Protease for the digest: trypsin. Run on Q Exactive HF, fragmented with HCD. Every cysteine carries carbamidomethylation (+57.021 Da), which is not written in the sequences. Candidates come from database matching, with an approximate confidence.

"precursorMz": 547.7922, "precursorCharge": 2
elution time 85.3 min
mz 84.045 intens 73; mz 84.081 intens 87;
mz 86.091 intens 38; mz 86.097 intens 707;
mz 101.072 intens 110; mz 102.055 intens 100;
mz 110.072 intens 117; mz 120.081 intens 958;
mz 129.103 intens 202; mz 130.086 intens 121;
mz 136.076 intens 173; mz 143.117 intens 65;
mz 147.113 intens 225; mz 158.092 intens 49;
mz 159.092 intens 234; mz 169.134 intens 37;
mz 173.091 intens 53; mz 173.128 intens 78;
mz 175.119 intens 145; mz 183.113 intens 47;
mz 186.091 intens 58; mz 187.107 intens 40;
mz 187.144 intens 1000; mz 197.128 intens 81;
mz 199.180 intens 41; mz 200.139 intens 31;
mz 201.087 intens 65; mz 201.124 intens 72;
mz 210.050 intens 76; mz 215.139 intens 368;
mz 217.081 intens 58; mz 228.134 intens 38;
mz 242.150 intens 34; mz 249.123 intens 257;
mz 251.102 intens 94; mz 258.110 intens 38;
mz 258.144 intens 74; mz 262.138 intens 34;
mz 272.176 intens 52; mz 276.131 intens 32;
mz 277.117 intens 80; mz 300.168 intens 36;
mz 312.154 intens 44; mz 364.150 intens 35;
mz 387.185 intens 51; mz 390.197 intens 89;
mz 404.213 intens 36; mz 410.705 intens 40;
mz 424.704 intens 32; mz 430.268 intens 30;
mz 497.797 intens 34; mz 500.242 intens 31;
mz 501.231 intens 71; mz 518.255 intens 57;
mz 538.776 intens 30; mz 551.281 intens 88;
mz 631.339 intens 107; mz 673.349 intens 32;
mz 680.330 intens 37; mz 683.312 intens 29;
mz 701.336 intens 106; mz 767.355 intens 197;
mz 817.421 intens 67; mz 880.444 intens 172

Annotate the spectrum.
187.144,a2
120.081,imm(F)
86.097,imm(L/I)
215.139,b2
147.113,y1
129.103,y1-H2O
767.355,y6
880.444,y7
130.086,y1-NH3
101.072,imm(Q)
102.055,imm(E)
551.281,y4
84.081,imm(K-NH3)
197.128,b2-H2O
173.128,IS-CO internal
258.144,y2-H2O
84.045,imm(E-H2O)
201.124,IS internal
217.081,SE internal
387.185,y3-NH3
183.113,IS-H2O internal
258.110,QE internal
680.330,y5
404.213,y3
364.150,SEF internal
673.349,b6-H2O
538.776,parent-H2O^2+

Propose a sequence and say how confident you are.
TLISEFQEK (99%)
Probably co-isolated: FEWLQNEK (2+, m/z 547.27): b2 277.117, y3 390.197, y4 518.255, y5 631.339, y6 817.421